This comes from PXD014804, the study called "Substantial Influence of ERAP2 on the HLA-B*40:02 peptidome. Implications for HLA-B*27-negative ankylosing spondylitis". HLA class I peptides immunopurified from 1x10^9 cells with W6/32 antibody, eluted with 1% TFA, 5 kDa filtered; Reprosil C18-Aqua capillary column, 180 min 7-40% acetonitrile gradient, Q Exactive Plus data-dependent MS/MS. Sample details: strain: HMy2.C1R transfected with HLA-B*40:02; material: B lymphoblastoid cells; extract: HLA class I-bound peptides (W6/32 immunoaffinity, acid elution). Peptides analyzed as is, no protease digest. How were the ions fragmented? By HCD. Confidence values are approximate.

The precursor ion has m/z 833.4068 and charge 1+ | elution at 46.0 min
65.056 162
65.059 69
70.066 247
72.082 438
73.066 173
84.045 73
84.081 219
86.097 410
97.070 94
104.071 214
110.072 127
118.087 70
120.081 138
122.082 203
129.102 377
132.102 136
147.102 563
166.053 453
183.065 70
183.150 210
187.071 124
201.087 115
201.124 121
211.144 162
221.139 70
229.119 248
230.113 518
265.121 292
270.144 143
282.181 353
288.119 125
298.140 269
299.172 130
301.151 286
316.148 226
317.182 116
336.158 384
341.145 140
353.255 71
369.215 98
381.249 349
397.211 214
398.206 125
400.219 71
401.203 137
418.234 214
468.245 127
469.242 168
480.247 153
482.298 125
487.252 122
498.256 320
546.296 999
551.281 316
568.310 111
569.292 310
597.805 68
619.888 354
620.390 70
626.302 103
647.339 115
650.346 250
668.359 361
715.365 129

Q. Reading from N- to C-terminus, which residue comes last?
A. Methionine [M].

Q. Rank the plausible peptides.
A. GETPIAVM(ox) (0.99)

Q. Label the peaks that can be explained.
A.
70.066  Imm-P
72.082  Imm-V
84.045  Imm-E-H2O
86.097  Imm-L/I
166.053  y(1)
187.071  b(2)
201.124  y(2)-CH4SO
265.121  y(2)
282.181  int(PIA)
288.119  b(3)
336.158  y(3)
381.249  int(PIAV)
480.247  b(5)-H2O
482.298  y(5)-CH4SO
498.256  b(5)
546.296  y(5)
551.281  b(6)-H2O
569.292  b(6)
647.339  y(6)
650.346  b(7)-H2O
668.359  b(7)

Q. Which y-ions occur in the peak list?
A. y1, y2, y3, y5 and y6.

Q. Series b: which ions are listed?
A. b2, b3, b5, b6 and b7.

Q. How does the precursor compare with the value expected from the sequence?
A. The calculated value is m/z 833.4073, and the resulting error is -0.6 ppm.